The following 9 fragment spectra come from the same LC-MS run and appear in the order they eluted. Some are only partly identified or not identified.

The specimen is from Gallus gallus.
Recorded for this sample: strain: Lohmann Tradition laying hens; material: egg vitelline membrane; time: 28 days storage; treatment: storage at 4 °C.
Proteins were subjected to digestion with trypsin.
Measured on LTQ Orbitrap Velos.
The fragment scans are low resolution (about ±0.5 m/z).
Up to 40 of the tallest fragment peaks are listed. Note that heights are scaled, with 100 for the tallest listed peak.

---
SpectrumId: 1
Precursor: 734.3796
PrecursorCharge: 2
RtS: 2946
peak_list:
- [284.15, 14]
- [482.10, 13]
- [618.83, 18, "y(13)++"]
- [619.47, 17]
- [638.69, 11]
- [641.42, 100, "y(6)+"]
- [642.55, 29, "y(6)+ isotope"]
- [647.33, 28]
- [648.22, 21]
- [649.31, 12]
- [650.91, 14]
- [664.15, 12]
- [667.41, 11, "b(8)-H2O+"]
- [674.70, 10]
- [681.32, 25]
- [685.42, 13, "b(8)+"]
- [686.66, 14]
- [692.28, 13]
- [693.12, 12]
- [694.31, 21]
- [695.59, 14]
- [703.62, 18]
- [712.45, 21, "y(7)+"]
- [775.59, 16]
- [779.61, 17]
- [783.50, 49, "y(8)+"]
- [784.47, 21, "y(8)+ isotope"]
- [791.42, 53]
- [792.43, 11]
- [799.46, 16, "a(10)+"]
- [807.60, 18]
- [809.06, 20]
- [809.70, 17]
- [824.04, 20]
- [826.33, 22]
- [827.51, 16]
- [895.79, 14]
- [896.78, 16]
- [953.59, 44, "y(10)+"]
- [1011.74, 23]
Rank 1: SSGPGEGLAAPLAQGR
Probability: 90%
Calculated monoisotopic mass: 1466.7478 Da
Precursor error: -2.1 ppm
Matched intensity: 38%
Bond coverage: 5 of 15
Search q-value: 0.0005
Protein: Collagen alpha-1(XVIII) chain (A0A8V0ZQJ6)
Protein's organism: Gallus gallus
Residues whose order the peaks leave open: S1-G3, P4-E6, G7-L8, P11-R16

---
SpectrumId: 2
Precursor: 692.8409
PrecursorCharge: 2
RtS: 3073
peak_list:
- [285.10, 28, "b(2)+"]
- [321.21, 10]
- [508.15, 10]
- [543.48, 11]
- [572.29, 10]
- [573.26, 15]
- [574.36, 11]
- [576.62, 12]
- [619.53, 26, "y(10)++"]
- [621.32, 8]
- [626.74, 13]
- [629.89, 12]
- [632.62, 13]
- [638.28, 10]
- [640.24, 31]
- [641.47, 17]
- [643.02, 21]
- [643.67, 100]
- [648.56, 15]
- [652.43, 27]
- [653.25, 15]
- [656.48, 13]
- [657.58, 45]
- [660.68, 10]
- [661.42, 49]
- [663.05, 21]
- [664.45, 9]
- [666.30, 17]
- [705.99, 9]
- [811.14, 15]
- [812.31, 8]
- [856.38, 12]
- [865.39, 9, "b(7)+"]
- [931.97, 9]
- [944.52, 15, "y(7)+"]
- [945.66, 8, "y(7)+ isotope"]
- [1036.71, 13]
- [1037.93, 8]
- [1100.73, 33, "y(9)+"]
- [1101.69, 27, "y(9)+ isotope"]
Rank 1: FHGVC[Carbamidomethyl]TYILM[Oxidation]K
Probability: 90%
Calculated monoisotopic mass: 1383.6679 Da
Precursor error: -0.5 ppm
Matched intensity: 20%
Bond coverage: 4 of 10
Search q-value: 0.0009
Residues whose order the peaks leave open: G3-V4, C5-Y7, I8-K11

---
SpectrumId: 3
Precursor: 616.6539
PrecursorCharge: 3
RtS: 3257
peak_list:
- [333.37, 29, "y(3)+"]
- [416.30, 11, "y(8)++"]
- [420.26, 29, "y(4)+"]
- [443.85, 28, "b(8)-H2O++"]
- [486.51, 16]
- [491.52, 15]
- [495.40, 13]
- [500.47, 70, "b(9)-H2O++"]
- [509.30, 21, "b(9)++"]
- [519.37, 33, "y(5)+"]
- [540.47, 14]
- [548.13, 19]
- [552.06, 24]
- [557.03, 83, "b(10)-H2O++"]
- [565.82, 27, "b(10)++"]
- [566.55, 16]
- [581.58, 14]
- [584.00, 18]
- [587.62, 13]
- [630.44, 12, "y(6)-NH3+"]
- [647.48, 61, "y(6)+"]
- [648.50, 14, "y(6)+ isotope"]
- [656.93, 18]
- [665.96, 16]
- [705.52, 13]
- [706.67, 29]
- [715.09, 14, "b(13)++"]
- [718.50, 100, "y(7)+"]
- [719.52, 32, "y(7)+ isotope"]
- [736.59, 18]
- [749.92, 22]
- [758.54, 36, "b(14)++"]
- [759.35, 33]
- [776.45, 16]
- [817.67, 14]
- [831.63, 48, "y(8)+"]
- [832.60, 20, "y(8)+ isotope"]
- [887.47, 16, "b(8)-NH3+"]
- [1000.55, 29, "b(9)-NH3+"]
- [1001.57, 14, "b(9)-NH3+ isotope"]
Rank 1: QSTEHTGYLLAQVSSVK
Probability: 90%
Calculated monoisotopic mass: 1846.9425 Da
Precursor error: -1.4 ppm
Matched intensity: 68%
Bond coverage: 6 of 16
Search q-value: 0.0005
Residues whose order the peaks leave open: Q1-L9, S15-K17

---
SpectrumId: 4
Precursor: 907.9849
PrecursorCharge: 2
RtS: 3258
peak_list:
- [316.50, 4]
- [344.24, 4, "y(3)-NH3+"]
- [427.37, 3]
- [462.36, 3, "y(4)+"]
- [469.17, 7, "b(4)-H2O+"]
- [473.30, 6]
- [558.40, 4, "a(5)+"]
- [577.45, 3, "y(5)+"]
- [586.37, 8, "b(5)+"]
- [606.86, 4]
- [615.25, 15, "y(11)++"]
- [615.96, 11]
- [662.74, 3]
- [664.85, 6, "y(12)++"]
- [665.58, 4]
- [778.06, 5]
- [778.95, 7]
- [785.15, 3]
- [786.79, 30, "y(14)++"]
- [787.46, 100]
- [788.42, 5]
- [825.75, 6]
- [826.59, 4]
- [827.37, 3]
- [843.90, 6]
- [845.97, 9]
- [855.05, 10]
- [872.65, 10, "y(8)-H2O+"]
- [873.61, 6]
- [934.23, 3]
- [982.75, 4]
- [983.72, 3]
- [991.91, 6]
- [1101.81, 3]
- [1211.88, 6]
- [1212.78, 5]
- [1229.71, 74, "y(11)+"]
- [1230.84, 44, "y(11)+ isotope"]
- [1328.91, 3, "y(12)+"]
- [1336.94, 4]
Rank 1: EIPFVPNQGQKDTITK
Probability: 90%
Calculated monoisotopic mass: 1813.9574 Da
Precursor error: -1.2 ppm
Matched intensity: 48%
Bond coverage: 5 of 15
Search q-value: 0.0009
Protein: Alpha-2-macroglobulin like 1 (A2ML1, A0A8V0ZQ48)
Protein's organism: Gallus gallus
Residues whose order the peaks leave open: E1-I2, P3-F4, P6-K11, T13-K16

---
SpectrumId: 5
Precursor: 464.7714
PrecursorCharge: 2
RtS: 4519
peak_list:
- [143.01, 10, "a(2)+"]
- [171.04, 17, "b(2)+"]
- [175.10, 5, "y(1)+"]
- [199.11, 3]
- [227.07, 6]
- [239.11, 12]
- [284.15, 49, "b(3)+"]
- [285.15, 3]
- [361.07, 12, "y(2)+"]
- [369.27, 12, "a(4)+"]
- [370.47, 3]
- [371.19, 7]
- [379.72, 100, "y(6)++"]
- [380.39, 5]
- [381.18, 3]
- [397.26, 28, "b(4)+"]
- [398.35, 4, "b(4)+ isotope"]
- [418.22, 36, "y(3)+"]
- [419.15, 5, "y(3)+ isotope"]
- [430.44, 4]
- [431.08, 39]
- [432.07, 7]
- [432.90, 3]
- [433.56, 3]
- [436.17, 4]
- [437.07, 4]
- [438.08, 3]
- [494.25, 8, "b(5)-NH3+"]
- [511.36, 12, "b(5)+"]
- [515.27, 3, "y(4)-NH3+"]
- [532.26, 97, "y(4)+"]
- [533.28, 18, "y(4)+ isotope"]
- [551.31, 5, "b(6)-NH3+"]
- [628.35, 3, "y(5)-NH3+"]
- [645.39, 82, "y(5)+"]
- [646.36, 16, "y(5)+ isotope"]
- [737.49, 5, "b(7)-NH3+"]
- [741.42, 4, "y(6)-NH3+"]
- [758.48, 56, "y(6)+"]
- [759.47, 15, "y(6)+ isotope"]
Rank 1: GILLNGWR
Probability: 99%
Calculated monoisotopic mass: 927.5290 Da
Precursor error: -0.8 ppm
Matched intensity: 85%
Bond coverage: 6 of 7
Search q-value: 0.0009
Protein: VWFD domain-containing protein (MUC5ACL, A0A8V0ZTK4)
Protein's organism: Gallus gallus
Residues whose order the peaks leave open: G1-I2

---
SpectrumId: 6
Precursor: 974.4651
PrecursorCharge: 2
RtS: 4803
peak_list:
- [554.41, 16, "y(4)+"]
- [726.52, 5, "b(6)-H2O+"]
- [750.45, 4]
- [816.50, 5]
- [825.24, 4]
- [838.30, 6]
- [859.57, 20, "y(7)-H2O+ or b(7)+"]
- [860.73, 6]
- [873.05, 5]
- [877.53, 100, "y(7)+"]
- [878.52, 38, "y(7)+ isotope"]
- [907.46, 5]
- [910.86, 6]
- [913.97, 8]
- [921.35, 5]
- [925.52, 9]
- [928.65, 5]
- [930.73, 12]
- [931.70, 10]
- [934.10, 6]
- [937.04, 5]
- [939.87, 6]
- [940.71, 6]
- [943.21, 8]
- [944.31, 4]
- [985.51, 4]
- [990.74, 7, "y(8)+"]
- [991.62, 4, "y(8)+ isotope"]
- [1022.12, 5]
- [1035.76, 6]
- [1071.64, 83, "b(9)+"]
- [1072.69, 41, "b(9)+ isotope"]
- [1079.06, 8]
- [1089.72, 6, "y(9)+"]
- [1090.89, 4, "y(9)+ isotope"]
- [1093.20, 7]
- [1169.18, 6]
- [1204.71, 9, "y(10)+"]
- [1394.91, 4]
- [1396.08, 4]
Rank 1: VFAEC[Carbamidomethyl]HDVIPPEPFYK
Probability: 90%
Calculated monoisotopic mass: 1946.9237 Da
Precursor error: -4.1 ppm
Matched intensity: 66%
Bond coverage: 5 of 15
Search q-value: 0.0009
Protein: Mucin-5AC (A0A8V1A049)
Protein's organism: Gallus gallus
Residues whose order the peaks leave open: V1-H6, P10-E12, P13-K16

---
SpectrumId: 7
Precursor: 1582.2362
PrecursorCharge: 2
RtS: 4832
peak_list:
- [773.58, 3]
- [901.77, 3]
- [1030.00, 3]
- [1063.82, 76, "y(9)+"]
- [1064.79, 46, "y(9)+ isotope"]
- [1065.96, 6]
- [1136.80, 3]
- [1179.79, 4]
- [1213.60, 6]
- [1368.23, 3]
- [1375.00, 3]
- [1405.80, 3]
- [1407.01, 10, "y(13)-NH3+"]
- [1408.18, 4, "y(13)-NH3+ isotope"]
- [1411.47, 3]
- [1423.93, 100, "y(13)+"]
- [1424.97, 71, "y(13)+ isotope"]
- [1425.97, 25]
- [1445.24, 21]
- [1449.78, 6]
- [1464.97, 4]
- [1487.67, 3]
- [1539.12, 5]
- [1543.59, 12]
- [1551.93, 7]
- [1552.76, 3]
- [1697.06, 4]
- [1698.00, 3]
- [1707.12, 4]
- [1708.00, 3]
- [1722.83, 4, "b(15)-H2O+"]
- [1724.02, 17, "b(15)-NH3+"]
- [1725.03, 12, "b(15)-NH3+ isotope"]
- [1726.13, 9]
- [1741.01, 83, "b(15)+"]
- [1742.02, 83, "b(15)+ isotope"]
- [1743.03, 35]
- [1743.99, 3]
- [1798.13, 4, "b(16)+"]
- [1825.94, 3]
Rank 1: FESNFNTQATNRNTDGSTDYGILQINSR
Probability: 60%
Also possible: another sequence or form 40%

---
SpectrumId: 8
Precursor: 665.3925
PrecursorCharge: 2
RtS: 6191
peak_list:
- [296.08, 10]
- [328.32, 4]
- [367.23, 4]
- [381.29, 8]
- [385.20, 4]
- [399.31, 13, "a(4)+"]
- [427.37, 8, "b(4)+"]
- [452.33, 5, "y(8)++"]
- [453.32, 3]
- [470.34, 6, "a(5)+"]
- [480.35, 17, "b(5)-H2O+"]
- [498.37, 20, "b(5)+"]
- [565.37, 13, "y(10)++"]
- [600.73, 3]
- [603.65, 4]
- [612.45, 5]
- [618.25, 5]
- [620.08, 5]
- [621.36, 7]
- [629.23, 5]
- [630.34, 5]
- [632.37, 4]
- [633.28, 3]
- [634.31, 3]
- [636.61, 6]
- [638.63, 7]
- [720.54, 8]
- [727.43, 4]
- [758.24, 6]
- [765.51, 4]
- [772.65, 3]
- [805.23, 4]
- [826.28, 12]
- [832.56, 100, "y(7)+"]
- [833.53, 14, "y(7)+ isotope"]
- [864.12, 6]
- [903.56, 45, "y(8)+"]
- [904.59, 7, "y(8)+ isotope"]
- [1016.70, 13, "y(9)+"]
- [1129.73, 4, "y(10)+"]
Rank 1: VTLLAPVNEVFK
Probability: 90%
Calculated monoisotopic mass: 1328.7704 Da
Precursor error: +0.0 ppm
Matched intensity: 65%
Bond coverage: 4 of 11
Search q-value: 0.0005
Residues whose order the peaks leave open: V1-T2, P6-K12

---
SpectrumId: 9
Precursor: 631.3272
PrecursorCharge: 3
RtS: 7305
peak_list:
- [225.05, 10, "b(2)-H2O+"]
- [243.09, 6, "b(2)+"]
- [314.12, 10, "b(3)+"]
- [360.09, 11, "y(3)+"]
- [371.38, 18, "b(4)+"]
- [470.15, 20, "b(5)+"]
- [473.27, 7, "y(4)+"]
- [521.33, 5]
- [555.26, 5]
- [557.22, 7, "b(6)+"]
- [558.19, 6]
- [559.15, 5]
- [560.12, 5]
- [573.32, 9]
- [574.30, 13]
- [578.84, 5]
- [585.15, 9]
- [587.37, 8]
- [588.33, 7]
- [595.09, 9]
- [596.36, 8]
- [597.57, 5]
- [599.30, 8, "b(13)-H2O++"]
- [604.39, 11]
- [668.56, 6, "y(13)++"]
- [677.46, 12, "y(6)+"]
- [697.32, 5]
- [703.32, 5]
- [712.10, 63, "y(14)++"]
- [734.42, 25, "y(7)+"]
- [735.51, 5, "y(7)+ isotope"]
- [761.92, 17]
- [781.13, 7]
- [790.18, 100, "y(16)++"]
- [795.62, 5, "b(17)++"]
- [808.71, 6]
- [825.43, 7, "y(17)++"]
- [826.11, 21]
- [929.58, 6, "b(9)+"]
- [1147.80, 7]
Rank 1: [Acetyl]-SLAGVSC[Carbamidomethyl]LVTGAGGFLGQR
Probability: 99%
Calculated monoisotopic mass: 1890.9622 Da
Precursor error: -1.3 ppm
Matched intensity: 65%
Bond coverage: 11 of 18
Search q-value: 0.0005
Residues whose order the peaks leave open: S1-L2, C7-V9, T10-A12, G14-F15, Q18-R19